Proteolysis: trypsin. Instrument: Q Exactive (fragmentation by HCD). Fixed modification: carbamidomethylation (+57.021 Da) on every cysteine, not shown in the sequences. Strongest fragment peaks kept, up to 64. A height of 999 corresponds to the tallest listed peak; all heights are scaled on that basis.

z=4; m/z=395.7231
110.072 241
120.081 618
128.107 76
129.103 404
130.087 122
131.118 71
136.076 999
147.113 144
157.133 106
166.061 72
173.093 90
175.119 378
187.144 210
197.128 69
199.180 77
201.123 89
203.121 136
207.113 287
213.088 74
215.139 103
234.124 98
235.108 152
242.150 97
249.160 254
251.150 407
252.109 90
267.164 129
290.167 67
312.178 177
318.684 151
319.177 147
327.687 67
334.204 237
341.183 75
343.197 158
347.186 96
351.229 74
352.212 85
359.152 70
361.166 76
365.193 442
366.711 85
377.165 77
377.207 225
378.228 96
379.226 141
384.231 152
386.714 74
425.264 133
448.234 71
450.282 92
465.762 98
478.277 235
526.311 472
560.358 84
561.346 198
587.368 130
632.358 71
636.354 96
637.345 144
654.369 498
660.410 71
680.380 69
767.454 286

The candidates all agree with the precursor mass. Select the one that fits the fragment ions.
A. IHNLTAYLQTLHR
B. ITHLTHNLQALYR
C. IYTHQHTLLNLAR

A, i.e. IHNLTAYLQTLHR.

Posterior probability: 99%
Fragment assignments: 110.072 = Imm-H; 136.076 = Imm-Y; 173.093 = internal-TA; 175.119 = y1; 187.144 = internal-LT-CO; 197.128 = internal-LT-H2O; 207.113 = internal-AY-CO; 215.139 = internal-LT; 235.108 = internal-AY; 242.150 = internal-LQ; 251.150 = b2; 252.109 = internal-HN; 290.167 = b5++; 312.178 = y2; 318.684 = y5-H2O++; 319.177 = y5-NH3++; 327.687 = y5++; 343.197 = internal-LQT; 347.186 = b3-H2O; 365.193 = b3; 384.231 = y6++; 425.264 = y3; 450.282 = a4; 465.762 = y7++; 478.277 = b4; 526.311 = y4; 632.358 = b6-H2O; 636.354 = y5-H2O; 637.345 = y5-NH3; 654.369 = y5; 767.454 = y6